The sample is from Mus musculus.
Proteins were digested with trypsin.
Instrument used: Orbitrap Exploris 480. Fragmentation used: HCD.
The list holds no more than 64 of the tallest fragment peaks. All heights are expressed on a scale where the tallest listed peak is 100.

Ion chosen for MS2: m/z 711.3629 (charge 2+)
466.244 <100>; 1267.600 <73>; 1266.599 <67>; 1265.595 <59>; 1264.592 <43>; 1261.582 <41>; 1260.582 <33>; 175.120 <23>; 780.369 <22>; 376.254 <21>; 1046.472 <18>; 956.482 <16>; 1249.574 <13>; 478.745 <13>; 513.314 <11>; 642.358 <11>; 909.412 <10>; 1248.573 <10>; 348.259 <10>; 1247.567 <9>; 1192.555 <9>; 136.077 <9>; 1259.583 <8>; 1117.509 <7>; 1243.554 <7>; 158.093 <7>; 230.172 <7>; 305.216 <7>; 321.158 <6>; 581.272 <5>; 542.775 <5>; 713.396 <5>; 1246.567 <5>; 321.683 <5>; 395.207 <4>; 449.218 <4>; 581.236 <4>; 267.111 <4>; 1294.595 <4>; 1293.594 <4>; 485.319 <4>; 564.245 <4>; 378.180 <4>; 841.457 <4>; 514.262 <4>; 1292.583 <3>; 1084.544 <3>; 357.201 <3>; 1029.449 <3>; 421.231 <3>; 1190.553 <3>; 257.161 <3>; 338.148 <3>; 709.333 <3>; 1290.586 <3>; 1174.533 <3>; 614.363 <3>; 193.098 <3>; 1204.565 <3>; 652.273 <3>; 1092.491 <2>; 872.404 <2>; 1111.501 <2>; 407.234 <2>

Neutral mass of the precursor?
1420.711 Da, found by subtracting 1.00728 from the m/z and multiplying the difference by 2.

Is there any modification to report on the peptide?
The answer is yes: a TMTpro tag on the N-terminus.

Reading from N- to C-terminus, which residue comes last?
Arginine (R)

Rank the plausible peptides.
[TMTpro]-AHEAQDAGYR [99%]

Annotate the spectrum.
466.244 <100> y4; 1267.600 <73> unassigned; 1266.599 <67> unassigned; 1265.595 <59> unassigned; 1264.592 <43> unassigned; 1261.582 <41> unassigned; 1260.582 <33> unassigned; 175.120 <23> y1; 780.369 <22> y7; 376.254 <21> b1; 1046.472 <18> y9; 956.482 <16> b6; 1249.574 <13> unassigned; 478.745 <13> b6++; 513.314 <11> b2; 642.358 <11> b3; 909.412 <10> y8; 1248.573 <10> unassigned; 348.259 <10> a1; 1247.567 <9> unassigned; 1192.555 <9> unassigned; 136.077 <9> Imm-Y; 1259.583 <8> unassigned; 1117.509 <7> unassigned; 1243.554 <7> unassigned; 158.093 <7> y1-NH3; 230.172 <7> unassigned; 305.216 <7> cleaved tag; 321.158 <6> y2-NH3; 581.272 <5> y5; 542.775 <5> b8++; 713.396 <5> b4; 1246.567 <5> unassigned; 321.683 <5> unassigned; 395.207 <4> y3; 449.218 <4> y4-NH3; 581.236 <4> unassigned; 267.111 <4> int HE; 1294.595 <4> unassigned; 1293.594 <4> unassigned; 485.319 <4> a2; 564.245 <4> y5-NH3; 378.180 <4> y3-NH3; 841.457 <4> b5; 514.262 <4> b7++; 1292.583 <3> unassigned; 1084.544 <3> b8; 357.201 <3> unassigned; 1029.449 <3> y9-NH3; 421.231 <3> b5++; 1190.553 <3> unassigned; 257.161 <3> unassigned; 338.148 <3> int HEA; 709.333 <3> y6; 1290.586 <3> unassigned; 1174.533 <3> unassigned; 614.363 <3> a3; 193.098 <3> unassigned; 1204.565 <3> unassigned; 652.273 <3> unassigned; 1092.491 <2> unassigned; 872.404 <2> unassigned; 1111.501 <2> unassigned; 407.234 <2> unassigned

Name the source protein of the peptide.
Protein phosphatase 3 catalytic subunit alpha (Ppp3ca, P63328), residues 280 to 289 (shared; other genes: 2).

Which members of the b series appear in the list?
b1, b2, b3, b4, b5, b6, b7 and b8.